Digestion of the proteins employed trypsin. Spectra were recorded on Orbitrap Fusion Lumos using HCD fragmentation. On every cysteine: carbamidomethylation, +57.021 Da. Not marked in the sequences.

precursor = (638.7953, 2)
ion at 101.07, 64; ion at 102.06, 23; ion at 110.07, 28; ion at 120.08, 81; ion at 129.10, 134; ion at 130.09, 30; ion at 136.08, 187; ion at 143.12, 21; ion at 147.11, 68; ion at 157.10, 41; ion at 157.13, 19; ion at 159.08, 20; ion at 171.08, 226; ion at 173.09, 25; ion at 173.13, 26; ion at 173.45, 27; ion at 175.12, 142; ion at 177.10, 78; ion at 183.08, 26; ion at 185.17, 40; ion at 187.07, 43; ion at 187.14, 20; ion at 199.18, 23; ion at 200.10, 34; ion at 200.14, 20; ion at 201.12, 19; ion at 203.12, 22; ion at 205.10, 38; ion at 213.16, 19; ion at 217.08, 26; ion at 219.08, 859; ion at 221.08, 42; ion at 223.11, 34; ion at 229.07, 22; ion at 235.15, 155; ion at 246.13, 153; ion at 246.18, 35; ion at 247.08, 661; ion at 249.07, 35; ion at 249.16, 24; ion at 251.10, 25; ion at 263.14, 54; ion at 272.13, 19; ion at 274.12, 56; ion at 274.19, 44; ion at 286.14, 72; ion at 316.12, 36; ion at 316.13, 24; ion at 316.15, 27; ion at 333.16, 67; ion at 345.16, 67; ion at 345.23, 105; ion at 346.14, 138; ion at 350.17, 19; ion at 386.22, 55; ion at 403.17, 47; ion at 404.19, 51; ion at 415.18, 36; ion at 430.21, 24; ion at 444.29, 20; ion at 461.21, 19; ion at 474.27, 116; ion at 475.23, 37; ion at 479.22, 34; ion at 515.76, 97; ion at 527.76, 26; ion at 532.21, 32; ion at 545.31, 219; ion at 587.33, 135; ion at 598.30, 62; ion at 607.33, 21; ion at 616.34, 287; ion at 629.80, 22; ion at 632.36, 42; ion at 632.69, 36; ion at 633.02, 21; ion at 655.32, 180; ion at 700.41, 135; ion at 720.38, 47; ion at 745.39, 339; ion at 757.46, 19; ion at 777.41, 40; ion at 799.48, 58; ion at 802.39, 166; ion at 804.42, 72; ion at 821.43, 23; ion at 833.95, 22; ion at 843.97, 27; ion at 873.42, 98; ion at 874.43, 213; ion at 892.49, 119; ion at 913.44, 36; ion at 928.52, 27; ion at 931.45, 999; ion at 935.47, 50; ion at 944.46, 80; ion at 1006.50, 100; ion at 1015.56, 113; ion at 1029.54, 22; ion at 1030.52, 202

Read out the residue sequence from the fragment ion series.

Precursor m/z = 638.7953, charge = 2+, neutral mass = 1275.576 Da.

y ladder (C-terminus first), start = water + proton (19.018):
y1 175.12: +156.10 = R
y2 274.19: +99.07 = V
y3 345.23: +71.04 = A
y4 474.27: +129.04 = E
y5 545.31: +71.04 = A
y6 616.34: +71.03 = A
y7 745.39: +129.05 = E
y8 874.43: +129.04 = E
y9 931.45: +57.02 = G
y10 1030.52: +99.07 = V
Beyond the last y ion, up to the whole peptide (MH+): 246.06 = maybe D + M; order not shown

From the N-terminus, the b series, with one proton (1.007) as its origin:
b2 247.08: +246.07 = maybe D + M; order not shown
b3 346.14: +99.06 = V
b4 403.17: +57.03 = G
b5 532.21: +129.04 = E

Partial sequence: [gap 246.07]VGEEAAEAVR.

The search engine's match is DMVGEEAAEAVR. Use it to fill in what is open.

DM weighs 246.067, for the gap of 246.07.
The peptide's calculated mass is 1275.577 Da.

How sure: almost certain, 99%
Annotated peaks: 102.06 immonium E, 129.10 internal VG-28, 157.10 internal VG, 159.08 internal GE-28, 175.12 y1, 187.07 internal GE, 219.08 a2, 229.07 b2-18, 247.08 b2, 272.13 internal EAA, 274.19 y2, 286.14 internal VGE, 316.12 internal GEE, 345.23 y3, 346.14 b3, 403.17 b4, 415.18 internal VGEE, 474.27 y4, 515.76 y10^2+, 532.21 b5, 545.31 y5, 616.34 y6, 629.80 precursor-18^2+, 745.39 y7, 874.43 y8, 913.44 y9-18, 931.45 y9, 1030.52 y10
Another precursor seems to contribute: VYSEVIGNIQR/2 at m/z 639.35, with 263.14 b2, 350.17 b3, 479.22 b4, 587.33 y5, 700.41 y6, 799.48 y7, 928.52 y8, 1015.56 y9